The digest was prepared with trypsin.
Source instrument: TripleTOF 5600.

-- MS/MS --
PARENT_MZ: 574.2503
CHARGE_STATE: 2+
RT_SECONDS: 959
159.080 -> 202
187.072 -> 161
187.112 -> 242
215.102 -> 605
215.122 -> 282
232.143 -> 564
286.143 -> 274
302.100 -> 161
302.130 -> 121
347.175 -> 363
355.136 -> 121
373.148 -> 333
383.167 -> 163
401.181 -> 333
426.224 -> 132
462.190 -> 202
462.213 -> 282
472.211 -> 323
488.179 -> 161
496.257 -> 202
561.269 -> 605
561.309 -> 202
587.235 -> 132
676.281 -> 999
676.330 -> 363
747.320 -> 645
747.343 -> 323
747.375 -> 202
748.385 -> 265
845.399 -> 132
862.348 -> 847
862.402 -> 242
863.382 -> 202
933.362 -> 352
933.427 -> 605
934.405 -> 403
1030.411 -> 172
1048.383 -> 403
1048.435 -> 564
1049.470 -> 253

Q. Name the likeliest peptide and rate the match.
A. VDADADVDDGR
Confidence: 0.99

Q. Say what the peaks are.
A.
m/z 232.143: y2
m/z 347.175: y3
m/z 462.190: y4
m/z 561.269: y5
m/z 676.281: y6
m/z 747.320: y7
m/z 862.348: y8
m/z 933.362: y9
m/z 1048.435: y10
m/z 215.102: b2
m/z 286.143: b3
m/z 401.181: b4
m/z 472.211: b5
m/z 587.235: b6
m/z 215.122: y2-NH3
m/z 1030.411: y10-H2O
m/z 383.167: b4-H2O
m/z 187.112: a2
m/z 159.080: internal DA-CO
m/z 187.072: internal DA
m/z 302.100: internal DAD